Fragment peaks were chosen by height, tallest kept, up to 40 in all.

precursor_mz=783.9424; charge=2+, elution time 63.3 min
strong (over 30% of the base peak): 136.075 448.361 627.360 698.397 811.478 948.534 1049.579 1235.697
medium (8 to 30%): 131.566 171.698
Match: AFISVTHLAPQVQR
ID confidence: strong
Close rivals: none in contention
Chemical formula: C71H115N21O19
Theoretical neutral mass: 1565.8678 Da
Precursor error: +1.6 ppm
Bond coverage: 6 of 13
Residues the ladder does not order: A1-I3, S4-V5, P10-R14
Interpreted peaks: 627.360 is y5; 698.397 is y6; 811.478 is y7; 948.534 is y8; 1049.579 is y9; 1235.697 is y11

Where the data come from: The sample under study is from Toxoplasma gondii ME49. Sample details: strain: ME49; extract: in-gel tryptic digest. Enzyme used for proteolysis: trypsin. Which instrument? Orbitrap Eclipse.